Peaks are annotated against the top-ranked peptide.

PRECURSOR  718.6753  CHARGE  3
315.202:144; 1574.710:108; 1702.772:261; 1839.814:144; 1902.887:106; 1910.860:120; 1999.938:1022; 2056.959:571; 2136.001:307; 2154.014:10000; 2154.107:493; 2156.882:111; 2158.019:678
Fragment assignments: no assignments
Possible identities: none found

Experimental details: Material from Neocapritermes taracua was analysed. Recorded for this sample: material: purified blue laccase BP76 protein; extract: LysC and trypsin digest. Enzyme used for proteolysis: trypsin. Data acquired on timsTOF SCP.